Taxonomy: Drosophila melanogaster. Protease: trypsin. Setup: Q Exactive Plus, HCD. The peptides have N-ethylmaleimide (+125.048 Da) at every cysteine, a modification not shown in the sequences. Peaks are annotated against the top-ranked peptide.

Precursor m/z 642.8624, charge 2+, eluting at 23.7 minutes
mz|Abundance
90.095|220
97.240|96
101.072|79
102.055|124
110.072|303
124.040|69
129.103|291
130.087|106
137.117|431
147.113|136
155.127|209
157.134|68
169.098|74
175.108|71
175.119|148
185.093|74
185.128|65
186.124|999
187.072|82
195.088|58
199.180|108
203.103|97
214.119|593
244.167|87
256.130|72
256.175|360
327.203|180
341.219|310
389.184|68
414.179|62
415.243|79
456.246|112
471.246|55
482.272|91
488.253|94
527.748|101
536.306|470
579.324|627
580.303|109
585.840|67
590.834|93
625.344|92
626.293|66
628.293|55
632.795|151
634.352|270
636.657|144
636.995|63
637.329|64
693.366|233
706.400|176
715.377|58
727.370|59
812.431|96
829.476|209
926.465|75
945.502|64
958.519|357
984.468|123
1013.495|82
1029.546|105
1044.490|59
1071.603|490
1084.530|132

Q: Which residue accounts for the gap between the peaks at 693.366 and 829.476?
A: A residue mass of 136.109, that of lysine (K) with a heavy SILAC label, matches the observed gap of 136.110.

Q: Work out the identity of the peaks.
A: a2 186.124; y5 579.324; b2 214.119; y9 1071.603; y9++ 536.306; y1-H2O 137.117; y2 256.175; y8 958.519; prec-NH3++ 634.352; y6 693.366; y7 829.476; y1 155.127; b3 327.203; b6 706.400; imm(E) 102.055; b4 456.246; b9 1029.546; y4 482.272; y7++ 415.243; y10++ 585.840; y8-NH3++ 471.246

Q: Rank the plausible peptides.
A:
#1 NVLEK[Label:13C(6)15N(2)]NPPETK[Label:13C(6)15N(2)] 0.99